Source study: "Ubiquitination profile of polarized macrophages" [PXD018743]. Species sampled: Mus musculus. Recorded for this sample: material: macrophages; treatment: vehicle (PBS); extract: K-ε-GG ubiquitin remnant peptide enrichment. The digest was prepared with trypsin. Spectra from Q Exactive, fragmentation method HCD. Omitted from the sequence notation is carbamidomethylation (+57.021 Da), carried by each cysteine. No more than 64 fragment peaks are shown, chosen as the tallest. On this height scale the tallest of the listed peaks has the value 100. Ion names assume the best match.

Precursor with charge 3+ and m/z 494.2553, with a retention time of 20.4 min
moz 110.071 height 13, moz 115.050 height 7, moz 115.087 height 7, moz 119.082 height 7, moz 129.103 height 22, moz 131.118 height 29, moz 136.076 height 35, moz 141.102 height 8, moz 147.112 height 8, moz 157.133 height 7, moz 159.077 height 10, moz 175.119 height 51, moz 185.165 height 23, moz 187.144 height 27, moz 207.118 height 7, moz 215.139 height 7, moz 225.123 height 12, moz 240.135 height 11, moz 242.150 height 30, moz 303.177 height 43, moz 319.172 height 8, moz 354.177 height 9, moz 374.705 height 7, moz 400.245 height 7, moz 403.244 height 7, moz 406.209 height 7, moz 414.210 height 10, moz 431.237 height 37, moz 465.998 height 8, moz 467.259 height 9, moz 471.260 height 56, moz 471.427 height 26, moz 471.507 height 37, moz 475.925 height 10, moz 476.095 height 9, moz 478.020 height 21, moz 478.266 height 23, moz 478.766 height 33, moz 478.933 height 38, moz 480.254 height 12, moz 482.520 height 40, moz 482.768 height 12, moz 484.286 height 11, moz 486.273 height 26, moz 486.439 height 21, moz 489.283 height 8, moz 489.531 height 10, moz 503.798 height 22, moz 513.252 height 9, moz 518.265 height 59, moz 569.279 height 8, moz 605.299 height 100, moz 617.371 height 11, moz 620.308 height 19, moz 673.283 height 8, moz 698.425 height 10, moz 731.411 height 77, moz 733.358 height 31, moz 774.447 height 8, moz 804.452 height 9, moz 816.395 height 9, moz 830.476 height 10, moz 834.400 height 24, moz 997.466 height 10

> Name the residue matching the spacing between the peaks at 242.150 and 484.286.
The match is lysine (K) with a diglycine remnant of ubiquitin: gap 242.136, residue mass 242.138.

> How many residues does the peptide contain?
12 residues.

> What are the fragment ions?
ion	m/z
y6	605.299
y5	518.265
y1	175.119
y3	303.177
y4	431.237
imm Y	136.076
y7	733.358
b2	242.150
y8	834.400
y10++	620.308
b2-NH3	225.123
b3	484.286
y9	997.466
y4-NH3	414.210
b3-NH3	467.259
y8-H2O	816.395
b5++	374.705

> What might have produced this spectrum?
- IQK(gg)YTQSSQGAR (prob. 99%)

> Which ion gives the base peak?
The peak at m/z 605.299 belongs to y6, i.e. the last 6 residues (SSQGAR), charge 1+.

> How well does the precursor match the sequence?
Calc. m/z 494.2549, error +0.7 ppm.

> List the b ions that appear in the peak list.
b2, b3 and b5.